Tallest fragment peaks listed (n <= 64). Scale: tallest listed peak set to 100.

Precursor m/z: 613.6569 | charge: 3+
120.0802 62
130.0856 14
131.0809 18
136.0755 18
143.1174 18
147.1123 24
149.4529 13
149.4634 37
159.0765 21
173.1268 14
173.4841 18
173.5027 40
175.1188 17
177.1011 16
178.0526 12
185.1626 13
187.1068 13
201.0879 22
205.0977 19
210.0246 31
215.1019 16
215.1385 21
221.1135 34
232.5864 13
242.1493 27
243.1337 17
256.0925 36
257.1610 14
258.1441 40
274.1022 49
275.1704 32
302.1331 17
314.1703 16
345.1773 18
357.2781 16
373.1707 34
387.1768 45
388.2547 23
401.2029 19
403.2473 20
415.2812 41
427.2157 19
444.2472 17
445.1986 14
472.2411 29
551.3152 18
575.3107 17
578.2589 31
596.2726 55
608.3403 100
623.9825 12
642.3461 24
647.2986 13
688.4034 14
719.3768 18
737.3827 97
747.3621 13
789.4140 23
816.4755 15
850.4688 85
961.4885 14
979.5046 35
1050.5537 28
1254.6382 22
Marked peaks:
147.1123: y1 +K
275.1704: y2 +Q
388.2547: y3 +L
551.3152: y4 +Y
608.3403: y5 +G
737.3827: y6 +E
850.4688: y7 +L
979.5046: y8 +E
1050.5537: y9 +A
1254.6382: y11 +GF
159.0765: b2 +AS
274.1022: b3 +D
373.1707: b4 +V
472.2411: b5 +V
642.3461: b7 +LG
789.4140: b8 +F
130.0856: y1-NH3
257.1610: y2-H2O
258.1441: y2-NH3
719.3768: y6-H2O
961.4885: y8-H2O
256.0925: b3-H2O
131.0809: a2
345.1773: a4
444.2472: a5
177.1011: internal-GF-CO
187.1068: internal-DV-CO
201.0879: internal-AE
205.0977: internal-GF
215.1019: internal-DV
215.1385: internal-EL-CO
242.1493: internal-LQ
243.1337: internal-EL
302.1331: internal-SDV
314.1703: internal-DVV
401.2029: internal-SDVV
120.0802: Imm-F
136.0755: Imm-Y
Candidate peptides:
  ASDVVLGFAELEGYLQK 99%
Mods: none; Monoisotopic mass: 1837.9462 Da; Cleavages seen: 15 of 16; Source protein: Galactose mutarotase (Galm, Q8K157); Precursor neutral mass: 1837.949 Da

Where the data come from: Sample species: Mus musculus. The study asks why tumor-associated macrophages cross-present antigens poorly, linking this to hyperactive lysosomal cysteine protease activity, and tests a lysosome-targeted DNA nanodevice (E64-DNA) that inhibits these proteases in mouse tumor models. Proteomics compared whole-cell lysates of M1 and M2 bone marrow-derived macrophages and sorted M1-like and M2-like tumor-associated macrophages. Cells lysed in 4% sodium deoxycholate, reduced with DTT, alkylated with iodoacetamide, trypsin digested overnight, SDC removed by TFA precipitation, desalted on Oasis HLB µElution plate; LC-MS/MS on Orbitrap Fusion Lumos. Proteolytic enzyme: trypsin. The instrument was Orbitrap Fusion Lumos, and the fragmentation method was HCD.